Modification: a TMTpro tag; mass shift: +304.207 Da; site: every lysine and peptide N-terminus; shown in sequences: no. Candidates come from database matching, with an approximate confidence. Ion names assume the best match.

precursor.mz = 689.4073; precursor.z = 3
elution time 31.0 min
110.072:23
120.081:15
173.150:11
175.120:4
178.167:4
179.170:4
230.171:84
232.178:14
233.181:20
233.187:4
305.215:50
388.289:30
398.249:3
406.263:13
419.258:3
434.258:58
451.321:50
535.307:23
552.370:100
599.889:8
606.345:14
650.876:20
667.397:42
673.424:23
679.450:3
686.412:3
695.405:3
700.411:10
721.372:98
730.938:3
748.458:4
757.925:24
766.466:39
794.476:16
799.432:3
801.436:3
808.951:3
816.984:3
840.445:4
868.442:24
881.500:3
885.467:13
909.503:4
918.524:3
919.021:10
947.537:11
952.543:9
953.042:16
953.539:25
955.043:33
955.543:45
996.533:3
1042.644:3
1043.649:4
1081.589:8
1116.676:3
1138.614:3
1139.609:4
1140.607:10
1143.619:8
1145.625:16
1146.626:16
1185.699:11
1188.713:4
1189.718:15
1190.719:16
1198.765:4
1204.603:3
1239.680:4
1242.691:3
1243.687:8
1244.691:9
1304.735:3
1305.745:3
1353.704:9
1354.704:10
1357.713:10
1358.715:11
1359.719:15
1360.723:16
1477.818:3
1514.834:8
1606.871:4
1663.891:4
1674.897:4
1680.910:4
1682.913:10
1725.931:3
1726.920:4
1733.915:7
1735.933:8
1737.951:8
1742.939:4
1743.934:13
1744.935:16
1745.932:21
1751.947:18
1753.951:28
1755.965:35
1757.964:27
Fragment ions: y1 451.321, y2 552.370, y3 667.397, y4 766.466, y5 1198.765, y5++ 599.889, y6++ 673.424, y7++ 730.938, y9++ 816.984, b1 434.258, b2 535.307, b3 606.345, b4 721.372, b5 868.442, b6++ 650.876, b7++ 700.411, b8 1514.834, b8++ 757.925, y4-H2O 748.458, a1 406.263, a5 840.445, int. FKV 679.450, int. DFK 695.405, int. DFKV 794.476, immonium F 120.081, tag ion 305.215
Candidate peptides:
* ETADFKVDTK (high, 99%)
Modified residues: only the fixed ones; Molecular formula: C74[13C]21H155N15[15N]6O28; Precursor mass error: +6.0 ppm; Matched intensity: 44%; Cleavages seen: 9 of 9; Protein: Filamin-B (Flnb, Q80X90); Location: 471-480; Protein's organism: Mus musculus; Measured neutral mass: 2065.200 Da; Residues whose order the peaks leave open: none

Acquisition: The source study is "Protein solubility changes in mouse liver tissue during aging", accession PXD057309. The sample material stems from Mus musculus. Experimental condition: run type: fraction series; material: liver; fraction: 40. The digesting enzyme was trypsin. Tandem mass spectra were obtained on Orbitrap Exploris 480 by means of HCD fragmentation.